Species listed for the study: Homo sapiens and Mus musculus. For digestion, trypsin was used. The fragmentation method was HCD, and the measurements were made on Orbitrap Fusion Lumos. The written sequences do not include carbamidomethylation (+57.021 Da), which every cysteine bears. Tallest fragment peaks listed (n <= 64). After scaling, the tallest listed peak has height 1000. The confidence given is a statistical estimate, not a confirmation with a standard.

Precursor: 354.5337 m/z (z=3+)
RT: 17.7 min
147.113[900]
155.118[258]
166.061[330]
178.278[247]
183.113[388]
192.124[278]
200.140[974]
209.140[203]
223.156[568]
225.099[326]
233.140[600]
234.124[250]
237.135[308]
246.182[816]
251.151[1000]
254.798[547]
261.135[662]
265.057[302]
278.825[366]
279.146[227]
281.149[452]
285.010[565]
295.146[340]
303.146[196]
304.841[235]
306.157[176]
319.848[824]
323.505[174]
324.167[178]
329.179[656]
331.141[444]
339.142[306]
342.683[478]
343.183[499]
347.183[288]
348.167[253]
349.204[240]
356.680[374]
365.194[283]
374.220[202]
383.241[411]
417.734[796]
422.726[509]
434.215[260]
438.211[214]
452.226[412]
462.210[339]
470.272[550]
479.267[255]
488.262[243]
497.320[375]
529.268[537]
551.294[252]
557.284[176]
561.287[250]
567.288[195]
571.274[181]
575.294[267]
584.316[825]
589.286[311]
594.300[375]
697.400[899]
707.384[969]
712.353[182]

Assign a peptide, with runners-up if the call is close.
NLHLNSHVK [99%]

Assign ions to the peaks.
y1 at 147.113, y3²⁺ at 192.124, a2 at 200.140, y6³⁺ at 233.140, y2 at 246.182, y7³⁺ at 278.825, int SHV-H2O at 306.157, int SHV at 324.167, int NSH at 339.142, b3-H2O at 347.183, b3-NH3 at 348.167, y6²⁺ at 349.204, b3 at 365.194, y3 at 383.241, y7²⁺ at 417.734, int NSHV at 438.211, int HLNS at 452.226, y4 at 470.272, y5-NH3 at 567.288, b5-NH3 at 575.294, y5 at 584.316, y6 at 697.400